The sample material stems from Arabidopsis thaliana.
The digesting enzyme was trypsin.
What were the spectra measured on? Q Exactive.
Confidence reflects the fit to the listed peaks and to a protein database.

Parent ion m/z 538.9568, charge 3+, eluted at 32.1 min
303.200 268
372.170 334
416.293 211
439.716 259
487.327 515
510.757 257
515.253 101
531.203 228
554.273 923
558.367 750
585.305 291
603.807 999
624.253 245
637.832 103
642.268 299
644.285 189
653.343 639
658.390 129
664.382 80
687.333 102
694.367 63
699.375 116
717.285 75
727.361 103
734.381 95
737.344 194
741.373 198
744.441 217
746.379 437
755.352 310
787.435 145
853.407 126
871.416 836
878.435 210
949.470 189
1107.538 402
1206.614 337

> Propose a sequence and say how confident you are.
GGLLKDDGDWAAIGVK
ID confidence: very high

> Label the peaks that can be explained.
303.200 y3
416.293 y4
487.327 y5
558.367 y6
637.832 y12++
694.367 y13++
699.375 b7
744.441 y7
853.407 b9-H2O
871.416 b9

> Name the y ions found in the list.
y3, y4, y5, y6, y7, y12 and y13.